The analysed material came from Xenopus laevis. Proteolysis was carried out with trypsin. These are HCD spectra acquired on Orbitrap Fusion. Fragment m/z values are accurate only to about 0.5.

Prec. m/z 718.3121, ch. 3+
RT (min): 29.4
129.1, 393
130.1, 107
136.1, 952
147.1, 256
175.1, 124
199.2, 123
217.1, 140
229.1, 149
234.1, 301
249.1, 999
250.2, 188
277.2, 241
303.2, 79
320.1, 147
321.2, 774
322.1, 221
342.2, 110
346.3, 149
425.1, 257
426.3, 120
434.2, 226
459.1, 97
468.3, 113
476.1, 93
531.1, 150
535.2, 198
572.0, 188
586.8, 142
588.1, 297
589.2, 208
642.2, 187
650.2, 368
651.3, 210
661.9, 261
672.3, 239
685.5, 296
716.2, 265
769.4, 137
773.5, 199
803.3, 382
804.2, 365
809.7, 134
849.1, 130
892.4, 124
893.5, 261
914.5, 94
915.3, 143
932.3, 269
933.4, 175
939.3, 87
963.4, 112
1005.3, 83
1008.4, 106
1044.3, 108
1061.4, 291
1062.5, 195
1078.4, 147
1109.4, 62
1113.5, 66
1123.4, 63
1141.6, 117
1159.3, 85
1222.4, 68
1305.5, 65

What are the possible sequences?
YKNNISENEEESQYCFR, almost certain, 99%

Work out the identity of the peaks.
136.1 = immonium Y; 175.1 = y_1; 322.1 = y_2; 425.1 = y_3; 531.1 = y_8^2; 586.8 = y_9-H2O^2; 588.1 = y_4; 716.2 = y_5; 803.3 = y_6; 915.3 = y_7-NH3; 932.3 = y_7; 933.4 = y_7 M+1; 963.4 = b_8; 1044.3 = y_8-NH3; 1061.4 = y_8; 1062.5 = y_8 M+1

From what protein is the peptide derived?
Intracellular hyaluronan-binding protein 4.S (habp4.S, Q6NRY1), residues 300 to 316; it is shared, with other genes numbering 1.

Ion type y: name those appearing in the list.
y1, y2, y3, y4, y5, y6, y7 and y8.